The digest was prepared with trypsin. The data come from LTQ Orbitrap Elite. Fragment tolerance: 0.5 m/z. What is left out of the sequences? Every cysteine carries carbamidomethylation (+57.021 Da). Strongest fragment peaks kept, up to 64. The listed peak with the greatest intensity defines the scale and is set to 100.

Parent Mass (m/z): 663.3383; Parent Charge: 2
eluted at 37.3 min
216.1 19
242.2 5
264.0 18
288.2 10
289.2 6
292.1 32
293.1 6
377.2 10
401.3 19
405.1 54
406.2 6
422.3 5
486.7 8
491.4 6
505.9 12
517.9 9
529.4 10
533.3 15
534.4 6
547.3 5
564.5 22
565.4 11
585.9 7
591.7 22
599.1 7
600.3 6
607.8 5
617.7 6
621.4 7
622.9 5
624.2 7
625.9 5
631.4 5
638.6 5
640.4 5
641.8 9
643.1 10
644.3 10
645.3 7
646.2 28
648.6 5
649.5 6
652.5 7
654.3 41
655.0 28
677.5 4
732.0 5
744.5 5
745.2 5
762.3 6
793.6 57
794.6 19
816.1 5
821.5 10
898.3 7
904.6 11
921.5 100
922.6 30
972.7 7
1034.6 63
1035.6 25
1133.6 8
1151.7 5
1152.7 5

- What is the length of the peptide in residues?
  Peptide length = 10 residues.

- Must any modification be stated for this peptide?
  The answer is no.

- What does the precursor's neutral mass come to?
  Neutral mass = 2 × (m/z − 1.00728) = 1324.662 Da.

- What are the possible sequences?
  CMIQQTYLLR [very strong]

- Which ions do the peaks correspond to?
  921.5 = y7 | 1034.6 = y8 | 793.6 = y6 | 405.1 = b3 | 654.3 = p-H2O++ | 292.1 = b2 | 922.6 = y7 13C | 1035.6 = y8 13C | 564.5 = y4 | 401.3 = y3 | 794.6 = y6 13C | 264.0 = a2 | 533.3 = b4 | 904.6 = y7-NH3 | 565.4 = y4 13C | 644.3 = b5-NH3 | 377.2 = a3 | 288.2 = y2 | 517.9 = y8++ | 1133.6 = b9-H2O | 762.3 = b6 | 534.4 = b4 13C | 406.2 = b3 13C | 745.2 = b6-NH3 | 547.3 = y4-NH3 | 744.5 = b6-H2O

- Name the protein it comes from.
  tRNA pseudouridine synthase A, putative (Tb10.70.0780, Q38AZ7), residues 471 to 480.

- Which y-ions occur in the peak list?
  y2, y3, y4, y6, y7 and y8.